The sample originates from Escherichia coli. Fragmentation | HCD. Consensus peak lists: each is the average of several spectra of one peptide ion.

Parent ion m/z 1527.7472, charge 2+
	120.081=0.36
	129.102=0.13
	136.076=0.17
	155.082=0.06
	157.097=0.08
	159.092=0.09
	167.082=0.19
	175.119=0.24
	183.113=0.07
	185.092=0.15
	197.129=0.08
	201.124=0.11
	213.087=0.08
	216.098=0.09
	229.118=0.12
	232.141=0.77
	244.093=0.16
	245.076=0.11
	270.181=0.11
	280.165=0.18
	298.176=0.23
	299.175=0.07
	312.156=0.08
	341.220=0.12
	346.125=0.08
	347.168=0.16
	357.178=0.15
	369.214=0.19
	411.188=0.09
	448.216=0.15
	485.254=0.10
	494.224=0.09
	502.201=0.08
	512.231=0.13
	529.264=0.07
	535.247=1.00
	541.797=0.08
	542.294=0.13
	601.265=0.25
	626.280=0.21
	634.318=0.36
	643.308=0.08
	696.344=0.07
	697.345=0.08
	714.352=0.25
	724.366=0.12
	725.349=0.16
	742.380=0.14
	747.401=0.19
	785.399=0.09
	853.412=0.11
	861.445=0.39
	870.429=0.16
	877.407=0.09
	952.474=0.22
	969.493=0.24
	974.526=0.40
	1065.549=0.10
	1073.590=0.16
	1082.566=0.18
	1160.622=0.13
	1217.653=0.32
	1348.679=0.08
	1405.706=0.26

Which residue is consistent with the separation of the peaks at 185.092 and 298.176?
The peaks are 113.084 apart, matching leucine or isoleucine (L/I) with residue mass 113.084.

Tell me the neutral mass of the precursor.
3053.480 Da, i.e. (m/z − 1.00728) × 2.

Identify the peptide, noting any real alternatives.
PSLAPNGTM[+15.9949]VIYSSSQGMGSVLNLVSTDGR
Estimated confidence: confident, 98%

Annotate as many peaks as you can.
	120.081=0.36 ?
	129.102=0.13 ?
	136.076=0.17 imm Y
	155.082=0.06 ?
	157.097=0.08 a2
	159.092=0.09 ?
	167.082=0.19 b2-H2O
	175.119=0.24 y1
	183.113=0.07 internal SL-H2O
	185.092=0.15 b2
	197.129=0.08 ?
	201.124=0.11 internal SL
	213.087=0.08 ?
	216.098=0.09 internal SQ
	229.118=0.12 ?
	232.141=0.77 y2
	244.093=0.16 ?
	245.076=0.11 ?
	270.181=0.11 a3
	280.165=0.18 b3-H2O
	298.176=0.23 b3
	299.175=0.07 b3 iso1
	312.156=0.08 ?
	341.220=0.12 a4
	346.125=0.08 ?
	347.168=0.16 y3
	357.178=0.15 ?
	369.214=0.19 b4
	411.188=0.09 ?
	448.216=0.15 y4
	485.254=0.10 ?
	494.224=0.09 ?
	502.201=0.08 ?
	512.231=0.13 ?
	529.264=0.07 ?
	535.247=1.00 y5
	541.797=0.08 ?
	542.294=0.13 ?
	601.265=0.25 ?
	626.280=0.21 ?
	634.318=0.36 y6
	643.308=0.08 ?
	696.344=0.07 ?
	697.345=0.08 ?
	714.352=0.25 ?
	724.366=0.12 ?
	725.349=0.16 ?
	742.380=0.14 ?
	747.401=0.19 y7
	785.399=0.09 ?
	853.412=0.11 ?
	861.445=0.39 y8
	870.429=0.16 ?
	877.407=0.09 ?
	952.474=0.22 ?
	969.493=0.24 ?
	974.526=0.40 y9
	1065.549=0.10 ?
	1073.590=0.16 y10
	1082.566=0.18 ?
	1160.622=0.13 y11
	1217.653=0.32 y12
	1348.679=0.08 y13
	1405.706=0.26 y14

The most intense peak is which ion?
Ion y5 is the peak at m/z 535.247: the last 5 residues (STDGR), charge 1+.

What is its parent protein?
Tol-Pal system protein TolB (tolB, P0A855), residues 380 to 409.